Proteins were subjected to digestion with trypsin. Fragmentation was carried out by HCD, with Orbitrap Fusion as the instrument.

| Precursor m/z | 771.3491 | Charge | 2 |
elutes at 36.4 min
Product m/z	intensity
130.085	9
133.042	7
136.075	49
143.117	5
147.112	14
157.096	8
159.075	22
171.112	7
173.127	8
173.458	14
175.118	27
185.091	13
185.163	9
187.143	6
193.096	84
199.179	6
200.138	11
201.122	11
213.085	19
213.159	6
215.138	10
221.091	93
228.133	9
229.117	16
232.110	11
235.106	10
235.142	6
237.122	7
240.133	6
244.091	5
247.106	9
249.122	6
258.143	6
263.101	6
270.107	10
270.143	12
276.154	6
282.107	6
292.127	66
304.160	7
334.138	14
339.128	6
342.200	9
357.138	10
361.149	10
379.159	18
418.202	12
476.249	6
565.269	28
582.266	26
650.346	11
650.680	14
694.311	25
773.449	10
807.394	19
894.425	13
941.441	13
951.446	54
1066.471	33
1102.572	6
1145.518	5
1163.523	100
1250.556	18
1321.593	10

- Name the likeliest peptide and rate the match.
  GYASPDGSLEFNER (0.99)

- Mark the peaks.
  175.12 y1 | 304.16 y2 | 418.20 y3 | 565.27 y4 | 694.31 y5 | 807.39 y6 | 894.43 y7 | 951.45 y8 | 1066.47 y9 | 1163.52 y10 | 582.27 y10²⁺ | 1250.56 y11 | 1321.59 y12 | 221.09 b2 | 292.13 b3 | 379.16 b4 | 1145.52 y10-H2O | 361.15 b4-H2O | 193.10 a2 | 157.10 int. SP-CO | 159.08 int. AS | 173.13 int. SL-CO | 185.09 int. SP | 201.12 int. SL | 213.09 int. PD | 235.11 int. YA | 240.13 int. GSL-H2O | 244.09 int. NE | 258.14 int. GSL | 270.11 int. PDG | 357.14 int. SPDG | 136.08 imm Y

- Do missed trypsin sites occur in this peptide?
  Count: 0.

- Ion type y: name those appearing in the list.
  y1, y2, y3, y4, y5, y6, y7, y8, y9, y10, y11 and y12.